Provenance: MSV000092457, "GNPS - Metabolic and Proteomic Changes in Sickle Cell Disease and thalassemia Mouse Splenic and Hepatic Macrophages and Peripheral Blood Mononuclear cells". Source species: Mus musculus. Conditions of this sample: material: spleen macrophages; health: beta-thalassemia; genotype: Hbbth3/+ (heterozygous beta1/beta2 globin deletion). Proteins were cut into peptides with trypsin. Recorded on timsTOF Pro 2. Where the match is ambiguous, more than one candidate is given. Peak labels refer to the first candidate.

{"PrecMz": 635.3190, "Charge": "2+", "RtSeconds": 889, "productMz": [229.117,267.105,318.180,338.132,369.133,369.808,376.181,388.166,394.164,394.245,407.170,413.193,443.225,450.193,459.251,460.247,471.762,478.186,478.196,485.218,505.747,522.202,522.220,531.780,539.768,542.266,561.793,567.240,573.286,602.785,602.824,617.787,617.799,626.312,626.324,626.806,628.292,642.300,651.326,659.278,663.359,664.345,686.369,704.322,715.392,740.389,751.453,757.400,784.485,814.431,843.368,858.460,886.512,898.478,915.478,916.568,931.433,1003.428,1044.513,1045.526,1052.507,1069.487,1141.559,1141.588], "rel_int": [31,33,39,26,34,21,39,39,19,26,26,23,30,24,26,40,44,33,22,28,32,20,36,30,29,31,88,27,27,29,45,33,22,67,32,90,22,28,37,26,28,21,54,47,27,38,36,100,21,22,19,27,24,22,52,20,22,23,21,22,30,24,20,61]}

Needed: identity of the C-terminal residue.
Arginine, i.e. R.

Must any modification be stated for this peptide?
None to report.

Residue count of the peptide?
Residue count: 11.

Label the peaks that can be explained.
757.40 [y6]; 626.81 [prec-17^2]; 626.31 [prec-18^2]; 1141.59 [y10]; 686.37 [y5]; 915.48 [y8]; 740.39 [y6-17]; 567.24 [b6-17]; 858.46 [y7]; 573.29 [y4]; 459.25 [y3]; 338.13 [b3-17]; 931.43 [b9-17]; 1044.51 [y9]

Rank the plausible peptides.
QPEGTALNHFR
Confidence: firm, 99%
Also possible: none